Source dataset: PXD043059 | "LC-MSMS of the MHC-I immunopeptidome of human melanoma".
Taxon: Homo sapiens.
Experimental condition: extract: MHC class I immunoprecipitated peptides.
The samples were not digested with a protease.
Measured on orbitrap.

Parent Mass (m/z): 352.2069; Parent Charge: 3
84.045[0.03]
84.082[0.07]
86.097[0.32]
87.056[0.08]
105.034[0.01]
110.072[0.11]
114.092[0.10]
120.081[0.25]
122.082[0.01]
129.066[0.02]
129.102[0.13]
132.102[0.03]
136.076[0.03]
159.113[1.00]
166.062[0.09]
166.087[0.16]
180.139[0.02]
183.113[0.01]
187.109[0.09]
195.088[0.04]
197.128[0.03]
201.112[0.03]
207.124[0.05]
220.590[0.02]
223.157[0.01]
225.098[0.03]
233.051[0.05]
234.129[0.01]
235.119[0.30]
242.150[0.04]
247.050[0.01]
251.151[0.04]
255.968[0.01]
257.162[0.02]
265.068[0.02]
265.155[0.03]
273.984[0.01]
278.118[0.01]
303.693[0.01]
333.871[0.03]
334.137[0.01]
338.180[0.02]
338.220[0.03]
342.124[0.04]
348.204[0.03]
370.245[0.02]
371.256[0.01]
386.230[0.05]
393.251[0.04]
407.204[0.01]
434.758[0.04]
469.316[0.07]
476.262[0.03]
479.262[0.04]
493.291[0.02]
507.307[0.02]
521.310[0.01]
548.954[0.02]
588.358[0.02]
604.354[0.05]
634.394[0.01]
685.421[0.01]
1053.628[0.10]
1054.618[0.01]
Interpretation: SVPHLQKVF, probability 99%
Mods: none
Precursor error: +1.7 ppm
Matched intensity: 71%
Cleavages seen: 7 of 8
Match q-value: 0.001
Neutral mass: 1053.599 Da
Order not fixed by the main ion series: S1-V2
Fragment assignments: imm. Q-NH3 84.045, imm. K-NH3 84.082, imm. L/I 86.097, imm. H 110.072, imm. F 120.081, a2 159.113, y1 166.087, b2 187.109, y3²⁺ 197.128, int. PH-CO 207.124, int. HL-CO 223.157, int. PH 235.119, int. LQ 242.150, int. HL 251.151, int. QK 257.162, y2 265.155, int. PHL 348.204, int. LQK 370.245, y6²⁺ 386.230, y3 393.251, y7²⁺ 434.758, int. LQKV 469.316, int. PHLQ 476.262, int. HLQK 507.307, y4 521.310, int. PHLQK 604.354, y5 634.394